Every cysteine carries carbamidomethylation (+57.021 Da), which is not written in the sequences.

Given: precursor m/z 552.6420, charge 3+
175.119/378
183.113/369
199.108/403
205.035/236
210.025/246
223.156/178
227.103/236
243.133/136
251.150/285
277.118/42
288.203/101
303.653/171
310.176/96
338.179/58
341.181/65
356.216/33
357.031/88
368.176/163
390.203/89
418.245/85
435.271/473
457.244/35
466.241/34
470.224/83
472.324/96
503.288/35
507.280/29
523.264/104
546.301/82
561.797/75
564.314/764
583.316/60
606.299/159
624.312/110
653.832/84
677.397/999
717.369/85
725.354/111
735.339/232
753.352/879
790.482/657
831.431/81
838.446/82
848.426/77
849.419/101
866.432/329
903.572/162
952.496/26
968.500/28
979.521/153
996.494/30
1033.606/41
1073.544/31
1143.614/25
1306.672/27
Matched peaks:
  677.397 y5
  753.352 b7
  564.314 y4
  790.482 y6
  435.271 y3
  175.119 y1
  866.432 b8
  251.150 b2
  735.339 b7-H2O
  223.156 a2
  303.653 b6-H2O(2+)
  368.176 b7-H2O(2+)
  903.572 y7
  606.299 b6-H2O
  979.521 b9
  243.133 int EI
  725.354 a7
  624.312 b6
  523.264 b5
  288.203 y2
  390.203 int IEF
  418.245 y3-NH3
  546.301 y4-H2O
  838.446 a8
  848.426 b8-H2O
  338.179 b3
  277.118 int EF
  503.288 int LIEF
  466.241 b4
  356.216 int EIL
Peptide candidates:
- HISQGTEILIEFIR (0.99)
PTMs: none
Precursor mass error: -0.1 ppm
Intensity explained: 73%
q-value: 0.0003
Precursor neutral mass: 1654.904 Da
Stretches of unproven order: H1-I2

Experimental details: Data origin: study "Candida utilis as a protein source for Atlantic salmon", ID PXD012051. Derived from Salmo salar. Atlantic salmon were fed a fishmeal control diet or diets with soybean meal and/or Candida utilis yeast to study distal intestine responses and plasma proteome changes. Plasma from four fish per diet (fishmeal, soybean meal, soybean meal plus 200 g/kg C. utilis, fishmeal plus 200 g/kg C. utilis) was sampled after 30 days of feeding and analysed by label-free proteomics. Recorded for this sample: material: blood plasma. For digestion, trypsin was used. The instrument in this experiment was Q Exactive.